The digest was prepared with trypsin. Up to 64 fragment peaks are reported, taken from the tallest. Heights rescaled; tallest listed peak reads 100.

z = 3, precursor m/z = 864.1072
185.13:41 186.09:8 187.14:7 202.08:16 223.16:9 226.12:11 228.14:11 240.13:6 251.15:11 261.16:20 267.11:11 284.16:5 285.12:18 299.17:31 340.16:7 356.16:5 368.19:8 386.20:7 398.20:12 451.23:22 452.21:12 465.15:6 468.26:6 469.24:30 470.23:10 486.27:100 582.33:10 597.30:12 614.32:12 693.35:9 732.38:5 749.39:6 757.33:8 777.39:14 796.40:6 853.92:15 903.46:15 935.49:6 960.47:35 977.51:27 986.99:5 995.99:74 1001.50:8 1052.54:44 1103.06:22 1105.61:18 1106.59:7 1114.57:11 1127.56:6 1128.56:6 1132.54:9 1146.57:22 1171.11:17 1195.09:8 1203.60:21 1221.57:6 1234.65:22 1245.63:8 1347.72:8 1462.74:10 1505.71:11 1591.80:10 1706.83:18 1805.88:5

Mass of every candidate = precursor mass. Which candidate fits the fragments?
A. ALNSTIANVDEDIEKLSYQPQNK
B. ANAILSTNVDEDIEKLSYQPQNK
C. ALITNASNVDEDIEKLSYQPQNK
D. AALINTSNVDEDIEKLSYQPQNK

Pick A, ALNSTIANVDEDIEKLSYQPQNK. How many b and y ions does each candidate match? 25 for A, 18 for B, 19 for C and 17 for D.

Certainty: confident
Peaks accounted for: b2 185.13, int AN 186.09, int NS 202.08, int QP 226.12, int LN 228.14, y2 261.16, b3 299.17, int PQN 340.16, b4-H2O 368.19, b4 386.20, y4-H2O 468.26, b5-H2O 469.24, y4 486.27, b6-H2O 582.33, y5-NH3 597.30, y5 614.32, y6 777.39, y13(2+) 796.40, y14(2+) 853.92, y15(2+) 903.46, y16(2+) 960.47, y8 977.51, y17-H2O(2+) 986.99, y17(2+) 995.99, y18(2+) 1052.54, y19(2+) 1103.06, y9 1105.61, b11 1128.56, y20(2+) 1146.57, y21-NH3(2+) 1195.09, y21(2+) 1203.60, y10 1234.65, y11 1347.72, y12 1462.74, y13 1591.80, y14 1706.83, y15 1805.88